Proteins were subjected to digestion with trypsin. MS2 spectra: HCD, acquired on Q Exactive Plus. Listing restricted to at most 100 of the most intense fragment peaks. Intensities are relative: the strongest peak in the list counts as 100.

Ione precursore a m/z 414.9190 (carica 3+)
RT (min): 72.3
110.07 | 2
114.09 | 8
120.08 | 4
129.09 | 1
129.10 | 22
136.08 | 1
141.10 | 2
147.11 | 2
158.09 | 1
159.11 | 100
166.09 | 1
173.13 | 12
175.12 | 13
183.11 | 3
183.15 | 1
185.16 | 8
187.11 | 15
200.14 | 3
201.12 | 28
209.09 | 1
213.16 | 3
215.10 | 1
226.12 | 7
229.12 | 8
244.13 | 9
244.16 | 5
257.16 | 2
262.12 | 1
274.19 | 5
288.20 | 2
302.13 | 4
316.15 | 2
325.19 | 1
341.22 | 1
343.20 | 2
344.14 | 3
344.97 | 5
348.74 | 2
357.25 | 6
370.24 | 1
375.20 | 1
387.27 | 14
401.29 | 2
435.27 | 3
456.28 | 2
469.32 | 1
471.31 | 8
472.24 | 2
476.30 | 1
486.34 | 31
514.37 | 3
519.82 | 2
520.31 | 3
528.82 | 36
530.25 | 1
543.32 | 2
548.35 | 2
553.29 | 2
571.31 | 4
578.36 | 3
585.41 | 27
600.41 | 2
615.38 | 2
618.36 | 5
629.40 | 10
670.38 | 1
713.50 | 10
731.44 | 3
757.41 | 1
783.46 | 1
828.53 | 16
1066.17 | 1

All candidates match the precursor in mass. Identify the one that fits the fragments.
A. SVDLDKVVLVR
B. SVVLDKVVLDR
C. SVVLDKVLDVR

Choice A, SVDLDKVVLVR.

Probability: 99%
Peaks accounted for:
158.09  y1-17
159.11  a2
175.12  y1
185.16  internal-VL-28
187.11  b2
201.12  internal-DL-28
213.16  internal-VL
215.10  internal-VD
229.12  internal-DL
244.13  internal-DK
257.16  y2-17
274.19  y2
302.13  b3
343.20  internal-DKV
344.14  internal-DLD
348.74  y6-17(2+)
357.25  y6(2+)
370.24  y3-17
387.27  y3
456.28  internal-LDKV
469.32  y4-17
471.31  y8(2+)
472.24  internal-DLDK
486.34  y4
519.82  y9-18(2+)
520.31  y9-17(2+)
528.82  y9(2+)
530.25  b5
578.36  y10(2+)
585.41  y5
713.50  y6
757.41  b7
828.53  y7